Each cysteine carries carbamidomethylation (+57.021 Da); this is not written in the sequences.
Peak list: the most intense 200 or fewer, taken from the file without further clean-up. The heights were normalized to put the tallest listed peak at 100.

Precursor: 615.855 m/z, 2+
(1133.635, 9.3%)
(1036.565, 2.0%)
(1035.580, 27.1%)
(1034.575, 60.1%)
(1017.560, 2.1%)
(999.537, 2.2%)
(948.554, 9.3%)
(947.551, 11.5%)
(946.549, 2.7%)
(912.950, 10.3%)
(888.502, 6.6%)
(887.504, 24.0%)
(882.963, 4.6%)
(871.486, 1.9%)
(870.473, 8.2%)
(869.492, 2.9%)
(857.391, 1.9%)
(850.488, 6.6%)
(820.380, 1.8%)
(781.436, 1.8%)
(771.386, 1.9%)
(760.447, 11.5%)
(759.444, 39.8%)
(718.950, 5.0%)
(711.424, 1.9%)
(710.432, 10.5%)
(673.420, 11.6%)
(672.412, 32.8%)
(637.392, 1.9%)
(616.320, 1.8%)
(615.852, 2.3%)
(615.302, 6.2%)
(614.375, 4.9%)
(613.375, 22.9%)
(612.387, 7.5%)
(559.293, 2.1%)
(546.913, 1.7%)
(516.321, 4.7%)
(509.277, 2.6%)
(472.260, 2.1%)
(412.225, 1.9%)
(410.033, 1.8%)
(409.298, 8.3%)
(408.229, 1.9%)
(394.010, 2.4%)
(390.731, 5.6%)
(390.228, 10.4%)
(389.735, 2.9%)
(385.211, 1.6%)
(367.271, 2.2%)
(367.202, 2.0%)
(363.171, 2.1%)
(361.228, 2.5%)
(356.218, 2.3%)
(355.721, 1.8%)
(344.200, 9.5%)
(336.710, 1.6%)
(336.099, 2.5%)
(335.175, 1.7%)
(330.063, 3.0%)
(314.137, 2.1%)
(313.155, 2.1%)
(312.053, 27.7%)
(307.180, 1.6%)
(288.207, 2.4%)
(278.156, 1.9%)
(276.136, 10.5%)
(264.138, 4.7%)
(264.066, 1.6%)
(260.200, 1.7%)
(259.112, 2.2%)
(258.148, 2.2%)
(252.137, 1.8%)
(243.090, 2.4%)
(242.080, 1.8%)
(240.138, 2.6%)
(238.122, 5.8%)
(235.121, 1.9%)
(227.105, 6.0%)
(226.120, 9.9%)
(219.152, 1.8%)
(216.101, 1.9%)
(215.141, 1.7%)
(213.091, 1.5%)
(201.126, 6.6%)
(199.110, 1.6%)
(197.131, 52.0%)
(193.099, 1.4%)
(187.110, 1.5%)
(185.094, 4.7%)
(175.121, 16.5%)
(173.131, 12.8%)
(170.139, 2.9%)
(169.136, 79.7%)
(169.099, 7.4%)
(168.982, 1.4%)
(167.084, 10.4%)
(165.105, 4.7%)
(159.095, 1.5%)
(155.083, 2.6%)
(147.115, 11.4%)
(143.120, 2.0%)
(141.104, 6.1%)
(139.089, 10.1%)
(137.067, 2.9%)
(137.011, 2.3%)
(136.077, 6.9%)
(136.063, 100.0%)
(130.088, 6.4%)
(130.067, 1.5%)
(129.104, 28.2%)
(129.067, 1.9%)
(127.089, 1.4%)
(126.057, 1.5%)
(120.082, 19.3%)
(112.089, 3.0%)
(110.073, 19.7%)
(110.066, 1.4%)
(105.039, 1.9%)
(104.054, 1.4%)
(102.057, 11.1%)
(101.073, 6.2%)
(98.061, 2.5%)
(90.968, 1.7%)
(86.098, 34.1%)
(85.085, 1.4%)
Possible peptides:
* VMLGASRDLLR, probability 50%
Labelled peaks:
immonium L/I	86.098
immonium M	104.054
immonium R-NH3	112.089
y1	175.121
y2	288.207
y5(2+)	336.710
b3	344.200
b5	472.260
y4	516.321
b6	559.293
parent(2+)	615.852
y5	672.412
y5 M+1	673.420
y6	759.444
y6 M+1	760.447
y8-H2O	869.492
y8-NH3	870.473
y8	887.504
y8 M+1	888.502

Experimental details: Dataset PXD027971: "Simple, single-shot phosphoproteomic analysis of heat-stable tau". The study's record names Macaca mulatta and Rattus norvegicus. The digest was prepared with trypsin. Acquisition was done on Q Exactive.